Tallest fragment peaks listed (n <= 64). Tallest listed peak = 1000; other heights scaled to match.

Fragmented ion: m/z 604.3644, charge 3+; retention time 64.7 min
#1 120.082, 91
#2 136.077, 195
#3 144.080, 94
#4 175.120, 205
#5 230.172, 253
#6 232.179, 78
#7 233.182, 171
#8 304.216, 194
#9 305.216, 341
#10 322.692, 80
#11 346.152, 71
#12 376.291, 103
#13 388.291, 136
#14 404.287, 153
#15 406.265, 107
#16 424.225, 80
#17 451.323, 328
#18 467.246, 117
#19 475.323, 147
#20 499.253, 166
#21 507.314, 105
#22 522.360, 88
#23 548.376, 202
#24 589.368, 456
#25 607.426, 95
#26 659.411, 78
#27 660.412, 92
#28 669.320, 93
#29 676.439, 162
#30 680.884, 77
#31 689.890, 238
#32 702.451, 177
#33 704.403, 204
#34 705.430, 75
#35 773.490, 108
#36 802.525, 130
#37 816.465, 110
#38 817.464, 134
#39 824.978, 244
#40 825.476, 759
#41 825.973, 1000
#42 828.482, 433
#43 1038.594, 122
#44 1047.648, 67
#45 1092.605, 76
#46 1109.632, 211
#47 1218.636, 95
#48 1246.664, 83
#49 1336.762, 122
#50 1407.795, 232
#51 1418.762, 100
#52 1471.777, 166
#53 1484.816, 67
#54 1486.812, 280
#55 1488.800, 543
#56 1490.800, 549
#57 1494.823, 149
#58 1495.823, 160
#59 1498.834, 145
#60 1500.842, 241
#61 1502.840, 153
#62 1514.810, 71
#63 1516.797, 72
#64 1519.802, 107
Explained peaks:
- y1, 451.323
- y2, 607.426
- y2^2, 304.216
- y6, 1038.594
- y7, 1109.632
- y9, 1336.762
- y10, 1407.795
- y10^2, 704.403
- b1, 404.287
- b2, 475.323
- b3, 589.368
- b4, 702.451
- b5, 773.490
- b10^2, 680.884
- y3-NH3, 705.430
- y7-NH3, 1092.605
- a1, 376.291
- cleaved tag, 305.216
Best match: [+304.2071]-VANIASTQDRK[+304.2071], confident, 99%
Formula: C65[13C]14H137N19[15N]4O24
Precursor error: +8.6 ppm
Bond coverage: 7 of 10
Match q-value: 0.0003

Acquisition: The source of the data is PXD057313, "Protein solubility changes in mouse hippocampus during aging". The biological material was derived from Mus musculus. Experimental condition: run type: fraction series; material: hippocampus; fraction: 1. The peptides come from proteins digested with trypsin. The fragmentation method was HCD, and the measurements were made on Orbitrap Exploris 480.